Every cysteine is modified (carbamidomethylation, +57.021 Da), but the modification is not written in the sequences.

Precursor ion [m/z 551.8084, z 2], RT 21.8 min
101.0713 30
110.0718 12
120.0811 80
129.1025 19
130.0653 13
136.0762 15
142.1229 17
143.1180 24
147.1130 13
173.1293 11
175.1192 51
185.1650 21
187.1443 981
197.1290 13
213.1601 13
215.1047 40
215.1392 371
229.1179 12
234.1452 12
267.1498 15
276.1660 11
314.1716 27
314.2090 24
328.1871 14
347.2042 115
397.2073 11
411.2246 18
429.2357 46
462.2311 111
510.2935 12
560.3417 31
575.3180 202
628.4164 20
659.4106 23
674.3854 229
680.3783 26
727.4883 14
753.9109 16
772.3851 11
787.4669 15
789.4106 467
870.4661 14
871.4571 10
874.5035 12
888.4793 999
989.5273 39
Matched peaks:
| m/z | ion |
|---|---|
| 175.1192 | y1 +R |
| 276.1660 | y2 +T |
| 347.2042 | y3 +A |
| 462.2311 | y4 +D |
| 575.3180 | y5 +L |
| 674.3854 | y6 +V |
| 789.4106 | y7 +D |
| 888.4793 | y8 +V |
| 215.1392 | b2 +TI |
| 314.2090 | b3 +V |
| 429.2357 | b4 +D |
| 772.3851 | y7-NH3 |
| 870.4661 | y8-H2O |
| 871.4571 | y8-NH3 |
| 197.1290 | b2-H2O |
| 411.2246 | b4-H2O |
| 510.2935 | b5-H2O |
| 187.1443 | a2 |
| 185.1650 | internal-IV-CO |
| 213.1601 | internal-IV |
| 215.1047 | internal-VD |
| 229.1179 | internal-LD |
| 314.1716 | internal-VDV |
| 328.1871 | internal-IVD |
Proposed sequence: TIVDVLDATR, probability 0.99
Modified residues: none; Calculated mass: 1101.6030 Da; Matched intensity: 89%; Backbone bonds with an ion: 8 of 9; Protein match: Outer membrane protein TolC (tolC, Q9K2Y1); Residues: 382-391; Species: Vibrio cholerae; Observed mass: 1101.602 Da; Order not fixed by the main ion series: T1-I2

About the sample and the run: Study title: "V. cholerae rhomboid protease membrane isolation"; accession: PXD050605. The sample comes from Vibrio cholerae O1 biovar El Tor str. N16961. Membrane fractions of Vibrio cholerae wild type, a glpG deletion mutant and an rssP insertion mutant were compared by label-free proteomics. The aim was to find proteins that need the rhomboid proteases GlpG or RssP for membrane localization. Protease used: trypsin. The mass spectrometer used for acquisition was Orbitrap Fusion Lumos.